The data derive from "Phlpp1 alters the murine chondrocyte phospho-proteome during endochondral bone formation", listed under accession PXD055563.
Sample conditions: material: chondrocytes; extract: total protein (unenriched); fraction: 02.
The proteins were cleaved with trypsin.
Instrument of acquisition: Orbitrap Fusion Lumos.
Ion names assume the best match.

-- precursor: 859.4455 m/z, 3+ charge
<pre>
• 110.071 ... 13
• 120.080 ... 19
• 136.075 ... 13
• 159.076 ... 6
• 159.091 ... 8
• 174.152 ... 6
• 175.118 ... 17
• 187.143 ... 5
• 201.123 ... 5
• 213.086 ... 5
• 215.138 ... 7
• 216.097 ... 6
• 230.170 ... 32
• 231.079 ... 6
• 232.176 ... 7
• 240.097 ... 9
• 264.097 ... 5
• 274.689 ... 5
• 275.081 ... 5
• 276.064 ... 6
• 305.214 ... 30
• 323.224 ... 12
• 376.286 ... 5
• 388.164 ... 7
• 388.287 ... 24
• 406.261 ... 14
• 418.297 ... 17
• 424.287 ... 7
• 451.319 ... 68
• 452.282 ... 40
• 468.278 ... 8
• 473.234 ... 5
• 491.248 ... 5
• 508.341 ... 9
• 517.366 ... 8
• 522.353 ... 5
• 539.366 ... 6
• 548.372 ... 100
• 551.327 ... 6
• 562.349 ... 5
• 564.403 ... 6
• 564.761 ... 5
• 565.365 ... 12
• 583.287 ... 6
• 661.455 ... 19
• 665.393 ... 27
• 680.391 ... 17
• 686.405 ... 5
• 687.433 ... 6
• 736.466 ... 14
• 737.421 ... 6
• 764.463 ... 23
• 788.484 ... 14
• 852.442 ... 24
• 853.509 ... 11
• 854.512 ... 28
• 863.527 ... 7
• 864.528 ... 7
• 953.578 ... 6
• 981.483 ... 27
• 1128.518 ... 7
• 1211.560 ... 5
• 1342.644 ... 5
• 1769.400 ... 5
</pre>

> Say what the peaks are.
y1 = 451.32, y2 = 548.37, y2++ = 274.69, y3 = 661.46, b1 = 452.28, b2 = 565.37, b3 = 680.39, b4 = 737.42, b5 = 852.44, b6 = 981.48, b7 = 1128.52, b9 = 1342.64, b8-H2O = 1211.56, a1 = 424.29, int. TL-CO = 187.14, int. TL = 215.14, int. C(cam)N = 275.08, int. DC(cam) = 276.06, int. C(cam)NL = 388.16, imm. F = 120.08, cleaved tag = 305.21

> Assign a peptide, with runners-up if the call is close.
(tmtpro)-FLDGDEM(ox)TLADC(cam)NLLPK(tmtpro)
Probability correct: 99%
Likely co-fragmented peptide: (tmtpro)-FVNVVPTFGK(tmtpro), 2+, precursor 858.52. Ions: y2 = 508.34, b3 = 665.39, b4 = 764.46, y5 = 853.51, b5 = 863.53